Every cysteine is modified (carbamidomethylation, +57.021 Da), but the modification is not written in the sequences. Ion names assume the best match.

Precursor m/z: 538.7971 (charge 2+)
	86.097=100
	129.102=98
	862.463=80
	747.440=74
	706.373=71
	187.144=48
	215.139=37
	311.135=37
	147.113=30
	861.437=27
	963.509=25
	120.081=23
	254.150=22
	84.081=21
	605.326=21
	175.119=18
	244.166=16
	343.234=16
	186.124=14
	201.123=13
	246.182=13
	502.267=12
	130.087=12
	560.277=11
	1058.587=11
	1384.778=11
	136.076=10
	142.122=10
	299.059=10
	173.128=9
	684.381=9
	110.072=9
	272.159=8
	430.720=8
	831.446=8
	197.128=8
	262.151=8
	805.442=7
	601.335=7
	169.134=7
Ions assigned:
  86.097 imm L/I
  862.463 y_8
  706.373 y_6
  187.144 a_2
  215.139 b_2
  963.509 y_9
  254.150 b_3-H2O
  605.326 y_5
  175.119 y_1
  244.166 a_3
  201.123 int. VT
  173.128 int. VT-CO
  272.159 b_3
  197.128 b_2-H2O
  805.442 y_7
Proposed peptides:
  LTGVTSETLR (99%)
Molecular formula: C45H81N13O17
Calculated mass: 1075.5873 Da
Error: -7.1 ppm
Matched intensity: 49%
Cleavages seen: 6 of 9
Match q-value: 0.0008
Precursor neutral mass: 1075.580 Da

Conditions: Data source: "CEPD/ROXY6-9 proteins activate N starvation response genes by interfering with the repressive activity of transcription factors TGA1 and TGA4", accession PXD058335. Source species: Arabidopsis thaliana. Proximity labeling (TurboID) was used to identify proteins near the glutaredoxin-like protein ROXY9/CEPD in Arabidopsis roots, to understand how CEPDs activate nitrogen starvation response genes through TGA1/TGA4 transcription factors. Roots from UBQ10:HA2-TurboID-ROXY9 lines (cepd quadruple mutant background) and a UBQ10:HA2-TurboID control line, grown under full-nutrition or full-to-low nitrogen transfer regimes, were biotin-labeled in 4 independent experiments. Proteolytic enzyme: trypsin. Recorded on Q Exactive HF. The software merged each recognised isotope cluster into one peak at charge 1.